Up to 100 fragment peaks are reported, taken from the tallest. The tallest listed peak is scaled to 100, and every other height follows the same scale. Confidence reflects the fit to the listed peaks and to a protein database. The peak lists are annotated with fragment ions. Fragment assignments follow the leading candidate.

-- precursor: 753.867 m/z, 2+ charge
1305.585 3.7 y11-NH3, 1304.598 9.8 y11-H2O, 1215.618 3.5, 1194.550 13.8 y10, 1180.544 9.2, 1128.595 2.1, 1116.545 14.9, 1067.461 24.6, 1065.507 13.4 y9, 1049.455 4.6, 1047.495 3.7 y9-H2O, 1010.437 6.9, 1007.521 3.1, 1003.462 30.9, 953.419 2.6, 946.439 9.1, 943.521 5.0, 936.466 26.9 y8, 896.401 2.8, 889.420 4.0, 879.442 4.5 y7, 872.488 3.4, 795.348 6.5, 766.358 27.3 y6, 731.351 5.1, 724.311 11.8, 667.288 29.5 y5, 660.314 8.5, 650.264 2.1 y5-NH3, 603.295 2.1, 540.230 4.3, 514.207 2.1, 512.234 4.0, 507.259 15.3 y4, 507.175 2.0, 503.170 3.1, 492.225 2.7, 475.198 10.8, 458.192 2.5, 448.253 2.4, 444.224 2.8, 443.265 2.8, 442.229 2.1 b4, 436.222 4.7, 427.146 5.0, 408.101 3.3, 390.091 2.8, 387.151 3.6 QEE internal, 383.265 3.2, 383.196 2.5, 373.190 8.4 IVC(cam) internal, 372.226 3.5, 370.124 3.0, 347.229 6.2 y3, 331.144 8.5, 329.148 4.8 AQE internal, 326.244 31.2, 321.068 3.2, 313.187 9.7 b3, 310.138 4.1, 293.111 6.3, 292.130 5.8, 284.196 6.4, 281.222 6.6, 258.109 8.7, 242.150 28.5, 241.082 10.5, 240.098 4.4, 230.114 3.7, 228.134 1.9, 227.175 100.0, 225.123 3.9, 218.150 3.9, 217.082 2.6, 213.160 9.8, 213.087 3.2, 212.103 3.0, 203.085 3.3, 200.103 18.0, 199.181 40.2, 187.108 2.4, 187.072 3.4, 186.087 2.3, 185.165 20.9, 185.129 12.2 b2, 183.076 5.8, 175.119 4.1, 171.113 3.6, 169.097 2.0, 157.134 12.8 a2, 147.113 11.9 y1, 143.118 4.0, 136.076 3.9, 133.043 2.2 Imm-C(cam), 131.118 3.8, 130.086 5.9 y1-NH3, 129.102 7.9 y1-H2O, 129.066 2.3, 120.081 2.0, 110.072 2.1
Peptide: LAQEEGIVC(cam)C(cam)TVK (55%); IAQEEGIVC(cam)C(cam)SIK (35%)
Precursor neutral mass: 1505.719 Da

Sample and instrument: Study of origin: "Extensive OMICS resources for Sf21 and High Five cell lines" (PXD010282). Species in the dataset: Spodoptera frugiperda and Trichoplusia ni. Sample details: strain: Sf21; material: cells; extract: tryptic peptides, high pH reversed-phase prefractionated; method: MaxQuant Andromeda peak list, HCD FTMS. The sample was digested using trypsin. Note that fragments of known charge are reported as if singly charged.